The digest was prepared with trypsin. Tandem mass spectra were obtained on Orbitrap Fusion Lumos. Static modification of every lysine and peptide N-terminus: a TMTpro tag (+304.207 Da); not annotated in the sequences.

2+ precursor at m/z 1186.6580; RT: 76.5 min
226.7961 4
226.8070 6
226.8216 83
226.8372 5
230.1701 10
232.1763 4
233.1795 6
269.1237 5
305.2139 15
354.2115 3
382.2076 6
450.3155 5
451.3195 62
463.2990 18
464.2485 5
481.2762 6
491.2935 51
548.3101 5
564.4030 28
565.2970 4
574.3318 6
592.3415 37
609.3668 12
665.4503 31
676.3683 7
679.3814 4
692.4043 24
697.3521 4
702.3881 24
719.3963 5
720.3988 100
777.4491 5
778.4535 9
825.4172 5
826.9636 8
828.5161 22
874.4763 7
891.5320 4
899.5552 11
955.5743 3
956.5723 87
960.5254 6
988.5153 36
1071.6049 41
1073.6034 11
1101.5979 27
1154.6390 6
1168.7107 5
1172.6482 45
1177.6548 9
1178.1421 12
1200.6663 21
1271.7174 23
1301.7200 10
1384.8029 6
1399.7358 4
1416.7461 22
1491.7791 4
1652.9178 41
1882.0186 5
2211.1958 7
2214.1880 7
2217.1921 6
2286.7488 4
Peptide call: WTQPGNIVTN(deam)GAYTLK (0.99)
Chemical formula: C96[13C]14H172N22[15N]4O31 | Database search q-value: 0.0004 | Measured neutral mass: 2371.301 Da
Labelled peaks: b3 (720.3988), y6 (956.5723), y1 (451.3195), b1 (491.2935), y8 (1172.6482), y13 (1652.9178), y7 (1071.6049), b2 (592.3415), b6 (988.5153), y3 (665.4503), y2 (564.4030), b7 (1101.5979), a3 (692.4043), b3-H2O (702.3881), y9 (1271.7174), y4 (828.5161), b10 (1416.7461), b8 (1200.6663), a1 (463.2990), intact tag (305.2139), precursor-NH3 2+ (1178.1421), y5 (899.5552), a7 (1073.6034), b9 (1301.7200), precursor-H2O 2+ (1177.6548), y13 2+ (826.9636), b5 (874.4763), int PGNIV (481.2762), y8-H2O (1154.6390), a6 (960.5254), y10 (1384.8029), b2-H2O (574.3318), int PGNI (382.2076), int PGN (269.1237), y15 (1882.0186)